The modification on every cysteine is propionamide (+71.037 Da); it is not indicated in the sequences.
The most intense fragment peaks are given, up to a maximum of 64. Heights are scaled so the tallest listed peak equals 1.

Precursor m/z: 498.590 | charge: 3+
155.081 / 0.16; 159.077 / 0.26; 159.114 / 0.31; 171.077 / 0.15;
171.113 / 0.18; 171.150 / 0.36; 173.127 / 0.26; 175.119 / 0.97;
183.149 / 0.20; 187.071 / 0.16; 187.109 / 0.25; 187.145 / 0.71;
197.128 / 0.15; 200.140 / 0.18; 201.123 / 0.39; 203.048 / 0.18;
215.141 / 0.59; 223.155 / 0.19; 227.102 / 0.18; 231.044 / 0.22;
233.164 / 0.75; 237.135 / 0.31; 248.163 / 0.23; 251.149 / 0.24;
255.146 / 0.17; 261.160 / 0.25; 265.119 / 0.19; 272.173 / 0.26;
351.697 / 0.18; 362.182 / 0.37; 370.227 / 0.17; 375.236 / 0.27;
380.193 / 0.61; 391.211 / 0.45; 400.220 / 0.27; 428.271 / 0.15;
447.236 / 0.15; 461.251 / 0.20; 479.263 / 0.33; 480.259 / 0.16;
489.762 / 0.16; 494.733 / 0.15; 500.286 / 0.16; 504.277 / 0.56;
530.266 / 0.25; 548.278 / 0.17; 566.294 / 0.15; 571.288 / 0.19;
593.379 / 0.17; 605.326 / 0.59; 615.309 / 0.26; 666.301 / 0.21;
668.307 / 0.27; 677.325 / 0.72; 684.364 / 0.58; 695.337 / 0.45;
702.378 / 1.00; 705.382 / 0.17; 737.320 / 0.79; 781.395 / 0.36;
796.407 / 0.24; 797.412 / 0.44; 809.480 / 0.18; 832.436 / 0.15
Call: EIHVSEPPTETVR (prob. 99%)
Modifications: none; Elemental formula: C64H104N18O23; Matched intensity: 53%; Bond coverage: 9 of 12; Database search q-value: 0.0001; Precursor neutral mass: 1492.748 Da; Order taken from the database: E1-H3, T11-V12
Fragment ions: {"y1": 175.119, "y3": 375.236, "y4": 504.277, "y5": 605.326, "y6": 702.378, "y6^2": 351.697, "y7^2": 400.220, "b3": 380.193, "b4": 479.263, "b5": 566.294, "b6": 695.337, "y6-H2O": 684.364, "y7-H2O^2": 391.211, "b3-H2O": 362.182, "b4-H2O": 461.251, "b5-H2O": 548.278, "b6-H2O": 677.325, "a2": 215.141, "internal-VS-CO": 159.114, "internal-TV-CO": 173.127, "internal-VS": 187.109, "internal-TV": 201.123, "internal-IH-CO": 223.155, "internal-EP": 227.102, "internal-HV": 237.135, "internal-IH": 251.149}

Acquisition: Peptides were generated by digestion with trypsin. Instrument = Orbitrap Exploris 240; fragmentation = HCD.